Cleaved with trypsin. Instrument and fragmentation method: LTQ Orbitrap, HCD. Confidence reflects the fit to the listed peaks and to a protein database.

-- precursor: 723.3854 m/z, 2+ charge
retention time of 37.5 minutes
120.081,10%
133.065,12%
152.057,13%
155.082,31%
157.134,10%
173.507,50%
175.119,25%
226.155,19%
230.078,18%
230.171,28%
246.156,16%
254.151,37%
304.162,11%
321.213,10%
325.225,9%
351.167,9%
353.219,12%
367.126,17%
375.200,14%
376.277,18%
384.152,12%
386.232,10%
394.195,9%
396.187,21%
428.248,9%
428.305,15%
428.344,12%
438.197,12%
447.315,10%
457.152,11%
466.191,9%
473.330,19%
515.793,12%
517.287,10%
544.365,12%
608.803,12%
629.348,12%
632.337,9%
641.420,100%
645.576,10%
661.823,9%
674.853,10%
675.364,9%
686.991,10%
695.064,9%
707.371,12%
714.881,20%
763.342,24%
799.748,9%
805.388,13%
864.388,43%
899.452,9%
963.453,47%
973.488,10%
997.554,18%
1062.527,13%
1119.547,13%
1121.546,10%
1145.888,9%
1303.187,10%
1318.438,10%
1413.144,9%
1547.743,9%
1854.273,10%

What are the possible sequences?
[+229.1629]-PGVVTC[+57.0215]LDEAR (confidence 0.99)

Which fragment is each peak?
175.119 = y1; 230.171 = intact tag; 246.156 = y2; 375.200 = y3; 763.342 = y6; 864.388 = y7; 963.453 = y8; 1062.527 = y9; 1119.547 = y10

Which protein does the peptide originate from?
Ubiquitin-like modifier-activating enzyme 1 (UBA1, P22314), residues 229 to 239.

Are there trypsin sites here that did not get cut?
Missed cleavages: none.

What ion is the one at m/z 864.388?
You are looking at y7 at m/z 864.388, which corresponds to the last 7 residues (TCLDEAR), charge 1+.

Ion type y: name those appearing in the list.
y1, y2, y3, y6, y7, y8, y9 and y10.